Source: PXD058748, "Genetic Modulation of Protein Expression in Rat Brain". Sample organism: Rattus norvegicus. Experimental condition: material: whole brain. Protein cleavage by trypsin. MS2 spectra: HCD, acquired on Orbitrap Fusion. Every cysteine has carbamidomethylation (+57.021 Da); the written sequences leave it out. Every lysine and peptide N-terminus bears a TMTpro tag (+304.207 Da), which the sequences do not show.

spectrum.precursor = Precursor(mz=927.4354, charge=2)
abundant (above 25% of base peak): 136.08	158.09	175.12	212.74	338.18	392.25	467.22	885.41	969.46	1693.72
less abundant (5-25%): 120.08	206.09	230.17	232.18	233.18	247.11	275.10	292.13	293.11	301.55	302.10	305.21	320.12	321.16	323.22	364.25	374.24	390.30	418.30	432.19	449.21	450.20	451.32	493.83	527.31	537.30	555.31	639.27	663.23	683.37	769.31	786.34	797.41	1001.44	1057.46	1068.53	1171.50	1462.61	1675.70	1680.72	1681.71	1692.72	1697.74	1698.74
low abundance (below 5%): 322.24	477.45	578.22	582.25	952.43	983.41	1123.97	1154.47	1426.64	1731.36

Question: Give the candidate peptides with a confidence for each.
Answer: SYQNGDVFGDEYR 99%

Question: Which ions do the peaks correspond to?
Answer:
mz,ion
120.08,F immonium
136.08,Y immonium
158.09,y1-NH3
175.12,y1
275.10,internal-EY-H2O
292.13,internal-YQ
293.11,internal-EY
302.10,internal-GDE
305.21,whole tag
320.12,internal-FGD
321.16,y2-NH3
338.18,y2
364.25,a1
392.25,b1
449.21,y3-H2O
450.20,y3-NH3
467.22,y3
527.31,a2
537.30,b2-H2O
555.31,b2
582.25,y4
639.27,y5
683.37,b3
769.31,y6-NH3
786.34,y6
797.41,b4
885.41,y7
952.43,b6-NH3
969.46,b6
983.41,y8-NH3
1057.46,y9
1068.53,b7
1154.47,y10-NH3
1171.50,y10
1462.61,y12